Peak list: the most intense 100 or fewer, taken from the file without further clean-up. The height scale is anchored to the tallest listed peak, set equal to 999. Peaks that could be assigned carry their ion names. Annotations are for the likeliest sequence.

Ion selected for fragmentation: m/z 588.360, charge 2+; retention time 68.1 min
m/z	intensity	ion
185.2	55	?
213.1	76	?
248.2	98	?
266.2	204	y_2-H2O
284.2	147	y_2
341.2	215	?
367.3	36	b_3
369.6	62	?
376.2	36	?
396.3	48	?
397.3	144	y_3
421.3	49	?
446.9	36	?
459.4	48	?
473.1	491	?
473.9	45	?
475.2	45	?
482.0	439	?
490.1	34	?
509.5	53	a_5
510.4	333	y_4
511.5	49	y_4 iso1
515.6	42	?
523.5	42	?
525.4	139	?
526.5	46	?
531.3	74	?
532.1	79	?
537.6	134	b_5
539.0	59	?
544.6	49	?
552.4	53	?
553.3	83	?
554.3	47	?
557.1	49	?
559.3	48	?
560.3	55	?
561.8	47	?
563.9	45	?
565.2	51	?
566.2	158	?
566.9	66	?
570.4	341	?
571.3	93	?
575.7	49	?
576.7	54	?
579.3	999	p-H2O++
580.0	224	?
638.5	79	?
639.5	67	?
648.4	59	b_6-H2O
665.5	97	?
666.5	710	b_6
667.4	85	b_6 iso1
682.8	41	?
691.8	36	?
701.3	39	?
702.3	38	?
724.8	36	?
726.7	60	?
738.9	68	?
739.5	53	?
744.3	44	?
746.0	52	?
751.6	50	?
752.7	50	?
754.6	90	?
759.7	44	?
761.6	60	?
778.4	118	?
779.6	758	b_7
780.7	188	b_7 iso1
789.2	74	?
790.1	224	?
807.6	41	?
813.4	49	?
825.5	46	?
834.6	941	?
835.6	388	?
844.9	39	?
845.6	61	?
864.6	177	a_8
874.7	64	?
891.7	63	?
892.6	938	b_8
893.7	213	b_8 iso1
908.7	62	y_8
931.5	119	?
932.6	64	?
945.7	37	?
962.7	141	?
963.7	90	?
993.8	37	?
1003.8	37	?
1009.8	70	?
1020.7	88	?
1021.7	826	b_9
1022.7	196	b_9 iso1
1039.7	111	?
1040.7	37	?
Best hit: R[+10.0083]TVGLELLEK[+8.0142], probability 99%
Mods: a heavy SILAC label on R1 and a heavy SILAC label on K10
Calculated monoisotopic mass: 1174.7040 Da
Share of listed intensity explained: 45%
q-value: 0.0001
Protein: Aminomethyltransferase (gcvT, A6QH81)
Residues: 284-293
Organism: Staphylococcus aureus
Precursor neutral mass: 1174.705 Da

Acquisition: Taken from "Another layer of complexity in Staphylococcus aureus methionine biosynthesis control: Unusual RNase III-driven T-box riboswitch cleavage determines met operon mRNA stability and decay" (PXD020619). This one is from Staphylococcus aureus subsp. aureus str. Newman. Enzymatic digestion was performed using trypsin. The fragments were produced by CID. MS2 resolution: low (0.5 m/z tolerance).